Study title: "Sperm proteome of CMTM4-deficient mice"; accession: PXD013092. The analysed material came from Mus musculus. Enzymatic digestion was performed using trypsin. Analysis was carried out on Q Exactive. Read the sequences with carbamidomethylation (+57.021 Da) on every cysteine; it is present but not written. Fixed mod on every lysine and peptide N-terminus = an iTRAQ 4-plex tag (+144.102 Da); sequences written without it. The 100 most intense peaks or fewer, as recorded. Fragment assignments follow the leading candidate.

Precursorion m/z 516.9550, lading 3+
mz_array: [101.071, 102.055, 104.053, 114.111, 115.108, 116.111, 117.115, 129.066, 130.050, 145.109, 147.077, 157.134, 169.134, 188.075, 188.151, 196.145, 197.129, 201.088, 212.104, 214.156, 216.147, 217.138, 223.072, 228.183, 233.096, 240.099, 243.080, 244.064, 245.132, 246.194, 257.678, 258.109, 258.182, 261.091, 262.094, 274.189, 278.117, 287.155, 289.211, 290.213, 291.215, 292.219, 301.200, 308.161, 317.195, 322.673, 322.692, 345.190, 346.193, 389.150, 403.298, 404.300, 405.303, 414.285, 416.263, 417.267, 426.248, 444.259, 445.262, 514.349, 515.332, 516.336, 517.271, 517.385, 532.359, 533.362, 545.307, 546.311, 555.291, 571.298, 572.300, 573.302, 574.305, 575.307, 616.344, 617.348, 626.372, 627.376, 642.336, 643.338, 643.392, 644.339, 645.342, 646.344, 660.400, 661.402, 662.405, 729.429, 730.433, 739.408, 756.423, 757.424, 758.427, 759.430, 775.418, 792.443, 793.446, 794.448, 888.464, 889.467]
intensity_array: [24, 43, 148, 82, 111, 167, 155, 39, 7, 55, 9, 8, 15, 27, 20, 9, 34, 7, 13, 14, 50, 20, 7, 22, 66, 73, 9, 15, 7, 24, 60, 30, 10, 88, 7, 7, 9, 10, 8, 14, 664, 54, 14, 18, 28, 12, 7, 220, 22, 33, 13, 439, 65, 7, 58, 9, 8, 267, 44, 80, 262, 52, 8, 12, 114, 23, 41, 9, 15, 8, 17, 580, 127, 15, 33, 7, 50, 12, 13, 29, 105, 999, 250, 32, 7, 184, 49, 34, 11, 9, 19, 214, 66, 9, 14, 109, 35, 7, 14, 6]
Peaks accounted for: y1 = 291.215, y2 = 404.300, y3 = 532.359, y4 = 661.402, y5 = 792.443, b1 = 216.147, b2 = 345.190, b3 = 444.259, b4 = 573.302, b5 = 644.339, b6 = 757.424, b7 = 888.464, y1-NH3 = 274.189, y3-H2O = 514.349, y3-NH3 = 515.332, y4-H2O = 643.392, y4-NH3^2 = 322.692, y5-NH3 = 775.418, b3-H2O = 426.248, b4-H2O = 555.291, b6-H2O = 739.408, a1 = 188.151, a2 = 317.195, a3 = 416.263, a4 = 545.307, a5 = 616.344, a6 = 729.429, internal-EA = 201.088, internal-IM-CO = 217.138, internal-ME-CO = 233.096, internal-EQ-H2O = 240.099, internal-ME-H2O = 243.080, internal-IM = 245.132, internal-EQ = 258.109, internal-ME = 261.091, internal-MEQ = 389.150, imm. Q = 101.071, imm. E = 102.055, imm. M = 104.053, intact tag = 145.109, reporter = 114.111, reporter = 115.108, reporter = 116.111, reporter = 117.115, internal-ME M+1 = 262.094, y1 M+1 = 292.219, b2 M+1 = 346.193, y2 M+1 = 405.303, a3 M+1 = 417.267, b3 M+1 = 445.262, y3-NH3 M+1 = 516.336, y3 M+1 = 533.362, a4 M+1 = 546.311, b4 M+1 = 574.305, b4 M+2 = 575.307, a5 M+1 = 617.348, b5 M+1 = 645.342, b5 M+2 = 646.344, y4 M+1 = 662.405, a6 M+1 = 730.433, b6 M+1 = 758.427, b6 M+2 = 759.430, y5 M+1 = 793.446, y5 M+2 = 794.448, b7 M+1 = 889.467
Candidate peptides:
* AEVEAIMEQLK, very high, 99%
Mods: only the fixed ones; Elemental formula: C62[13C]6H117N15[15N]2O21S; Calculated monoisotopic mass: 1547.8473 Da; Share of listed intensity explained: 92%; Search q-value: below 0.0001; Stretches of unproven order: none